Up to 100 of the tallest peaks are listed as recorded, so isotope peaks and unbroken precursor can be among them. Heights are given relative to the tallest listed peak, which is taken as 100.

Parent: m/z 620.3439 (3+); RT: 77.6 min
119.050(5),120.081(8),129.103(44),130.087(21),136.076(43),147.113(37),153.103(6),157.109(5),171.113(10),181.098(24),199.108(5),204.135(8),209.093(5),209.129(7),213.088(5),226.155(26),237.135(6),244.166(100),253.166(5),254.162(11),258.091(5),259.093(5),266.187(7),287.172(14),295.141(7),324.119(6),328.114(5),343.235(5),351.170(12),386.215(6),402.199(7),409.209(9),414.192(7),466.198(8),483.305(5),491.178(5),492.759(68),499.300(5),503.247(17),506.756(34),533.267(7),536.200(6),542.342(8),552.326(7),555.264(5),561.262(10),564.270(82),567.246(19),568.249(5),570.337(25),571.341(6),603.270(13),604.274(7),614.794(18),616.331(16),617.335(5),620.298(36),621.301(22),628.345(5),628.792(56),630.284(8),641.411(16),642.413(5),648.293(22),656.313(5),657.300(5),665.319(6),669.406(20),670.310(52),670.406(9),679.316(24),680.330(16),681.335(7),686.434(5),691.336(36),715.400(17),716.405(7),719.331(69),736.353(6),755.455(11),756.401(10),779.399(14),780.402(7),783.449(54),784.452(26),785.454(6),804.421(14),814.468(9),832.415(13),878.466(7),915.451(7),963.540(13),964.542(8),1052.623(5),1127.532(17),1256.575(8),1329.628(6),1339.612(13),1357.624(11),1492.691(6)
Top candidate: IRVNSVNPTVVLTDM[Oxidation]GK (99%)
PTMs: oxidation on M15; Formula: C79H139N23O26S; Calculated mass: 1857.9982 Da; Error: +6.3 ppm; Explained intensity: 33%; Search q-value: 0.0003; Organism: Mus musculus; Residues the ladder does not order: I1-N4, P8-T9
Peak assignments: [(129.103, "y1-H2O"), (130.087, "y1-NH3"), (147.113, "y1"), (204.135, "y2"), (253.166, "b2-NH3"), (287.172, "y3-CH4SO"), (351.170, "y3"), (402.199, "y4-CH4SO"), (466.198, "y4"), (483.305, "b4"), (503.247, "y5-CH4SO"), (542.342, "a5"), (552.326, "b5-H2O"), (567.246, "y5"), (568.249, "y5 isotope"), (570.337, "b5"), (571.341, "b5 isotope"), (616.331, "y6-CH4SO"), (617.335, "y6-CH4SO isotope"), (641.411, "a6"), (642.413, "a6 isotope"), (669.406, "b6"), (670.406, "b6 isotope"), (680.330, "y6"), (681.335, "y6 isotope"), (715.400, "y7-CH4SO"), (716.405, "y7-CH4SO isotope"), (755.455, "a7"), (779.399, "y7"), (780.402, "y7 isotope"), (783.449, "b7"), (784.452, "b7 isotope"), (785.454, "b7 2nd isotope"), (814.468, "y8-CH4SO"), (878.466, "y8"), (963.540, "b9-H2O"), (964.542, "b9-H2O isotope")]
Apparently also in the isolation window: EELIQELGPGR, charge 2, m/z 620.83; its peaks: b2 259.093, y4 386.215, y5 499.300, y6 628.345, y7 756.401

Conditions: Origin (species): Mus musculus. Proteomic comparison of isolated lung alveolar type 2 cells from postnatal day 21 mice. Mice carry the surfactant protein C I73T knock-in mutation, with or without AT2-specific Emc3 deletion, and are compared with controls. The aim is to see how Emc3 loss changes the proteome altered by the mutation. Sample details: strain: C57BL/6J; material: isolated lung alveolar type 2 cells; genotype: Sftpc I73T knock-in (I73T/CreERT). The peptides result from digestion with trypsin. Setup: Q Exactive HF, HCD.